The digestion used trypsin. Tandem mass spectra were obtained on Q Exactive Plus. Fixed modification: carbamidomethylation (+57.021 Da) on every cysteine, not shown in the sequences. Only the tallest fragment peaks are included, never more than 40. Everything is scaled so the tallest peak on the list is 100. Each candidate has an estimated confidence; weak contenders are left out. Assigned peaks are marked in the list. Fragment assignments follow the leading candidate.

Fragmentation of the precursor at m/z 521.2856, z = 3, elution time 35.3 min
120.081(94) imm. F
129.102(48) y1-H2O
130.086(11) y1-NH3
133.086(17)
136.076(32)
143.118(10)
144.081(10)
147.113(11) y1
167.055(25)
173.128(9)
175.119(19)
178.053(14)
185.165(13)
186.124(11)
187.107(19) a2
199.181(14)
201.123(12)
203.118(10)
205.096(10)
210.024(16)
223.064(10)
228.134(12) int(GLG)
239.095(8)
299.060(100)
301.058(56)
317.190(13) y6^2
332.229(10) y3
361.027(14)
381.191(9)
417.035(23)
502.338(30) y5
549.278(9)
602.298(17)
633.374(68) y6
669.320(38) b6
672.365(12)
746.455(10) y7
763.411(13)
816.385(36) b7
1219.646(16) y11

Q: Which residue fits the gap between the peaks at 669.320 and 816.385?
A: It works out to 147.065, which fits phenylalanine (F) (residue mass 147.068).

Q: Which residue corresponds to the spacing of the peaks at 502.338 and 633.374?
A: The peaks are 131.036 apart, matching methionine (M) with residue mass 131.040.

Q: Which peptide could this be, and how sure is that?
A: DVKPDNFLMGLGKK - very high, 99%